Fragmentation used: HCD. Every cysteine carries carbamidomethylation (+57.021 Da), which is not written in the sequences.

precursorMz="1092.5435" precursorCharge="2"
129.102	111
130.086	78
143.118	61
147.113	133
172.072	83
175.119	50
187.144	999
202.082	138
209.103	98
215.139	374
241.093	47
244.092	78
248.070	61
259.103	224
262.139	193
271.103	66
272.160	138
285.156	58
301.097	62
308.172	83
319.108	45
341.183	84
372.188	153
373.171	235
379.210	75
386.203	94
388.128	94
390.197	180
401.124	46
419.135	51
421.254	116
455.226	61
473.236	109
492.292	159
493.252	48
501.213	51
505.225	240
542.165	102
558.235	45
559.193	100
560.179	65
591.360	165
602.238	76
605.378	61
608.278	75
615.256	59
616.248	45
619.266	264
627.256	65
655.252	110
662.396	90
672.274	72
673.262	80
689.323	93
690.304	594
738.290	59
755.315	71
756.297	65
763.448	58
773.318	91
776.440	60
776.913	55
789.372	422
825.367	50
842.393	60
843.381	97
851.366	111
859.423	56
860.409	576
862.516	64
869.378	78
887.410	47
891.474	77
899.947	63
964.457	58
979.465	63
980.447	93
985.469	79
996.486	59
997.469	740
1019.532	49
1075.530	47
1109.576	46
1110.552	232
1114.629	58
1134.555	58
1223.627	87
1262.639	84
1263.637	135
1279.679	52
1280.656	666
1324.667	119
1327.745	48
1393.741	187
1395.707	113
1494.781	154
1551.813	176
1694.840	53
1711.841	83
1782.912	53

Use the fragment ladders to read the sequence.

A neutral mass of 2183.072 Da follows from the precursor at m/z 1092.5435 with charge 2+.

Reading from the C-terminal end, the y series starts at water plus a proton (19.018):
y1 147.113: +128.095 = K
y2 262.139: +115.026 = D
y3 390.197: +128.058 = Q
y4 505.225: +115.028 = possibly D
y5 619.266: +114.041 = N
y6 690.304: +71.038 = A
y7 789.372: +99.068 = V
y8 860.409: +71.037 = A
y9 997.469: +137.060 = H
y10 1110.552: +113.083 = L/I
y11 1223.627: +113.075 = L/I
y12 1280.656: +57.029 = G
y13 1393.741: +113.085 = L/I
y15 1551.813: +158.072 = tentatively A + S, or G + T, order unknown
y16 1711.841: +160.028 = C(+57.02)
Gap from the last y ion to MH+: 472.24 = residues left unassigned

b-ion ladder, read starting at the N-terminus, from a single proton (1.007):
b2 215.139: +214.132 = tentatively L/I + T, order unknown
b3 272.160: +57.021 = G
b4 386.203: +114.043 = N
b5 473.236: +87.033 = S
b? 1324.667: +851.431 = residues left unassigned
b? 1395.707: +71.040 = A
b? 1494.781: +99.074 = V

The steps fix {214.132}GNSC{158.072}LGLLHAVAN{115.028}QDK, where a mass stands for residues that they leave open. L is written for L/I.

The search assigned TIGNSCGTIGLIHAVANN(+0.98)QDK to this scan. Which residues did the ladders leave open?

TI accounts for the 214.132 gap (calc. 214.132).
GT accounts for the 158.072 gap (calc. 158.069).
N(+0.98) accounts for the 115.028 gap (calc. 115.027).
Total: 2183.064 Da calculated, 2183.072 Da from the precursor.

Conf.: secure, 99%
Fragment matches: y1-H2O = 129.102, y1-NH3 = 130.086, y1 = 147.113, int. GN = 172.072, a2 = 187.144, int. NS = 202.082, int. HA = 209.103, b2 = 215.139, int. GNS-H2O = 241.093, int. N(+0.98)Q = 244.092, int. SC = 248.070, int. GNS = 259.103, y2 = 262.139, b3 = 272.160, int. IGN = 285.156, int. CGT-H2O = 301.097, int. HAV = 308.172, int. CGT = 319.108, y3-H2O = 372.188, y3-NH3 = 373.171, int. HAVA = 379.210, b4 = 386.203, y3 = 390.197, int. GNSC = 419.135, int. GLIH = 421.254, b5-H2O = 455.226, b5 = 473.236, y4 = 505.225, y5-NH3 = 602.238, b6-H2O = 615.256, y5 = 619.266, b7-H2O = 672.274, b7-NH3 = 673.262, y6 = 690.304, b8-H2O = 773.318, y7 = 789.372, y8-H2O = 842.393, y8-NH3 = 843.381, y8 = 860.409, y17^2 = 899.947, y9-H2O = 979.465, y9-NH3 = 980.447, y19^2 = 985.469, y9 = 997.469, y10 = 1110.552, y11 = 1223.627, y12-H2O = 1262.639, y12-NH3 = 1263.637, y12 = 1280.656, b13 = 1324.667, y13 = 1393.741, b14 = 1395.707, b15 = 1494.781, y15 = 1551.813, y16 = 1711.841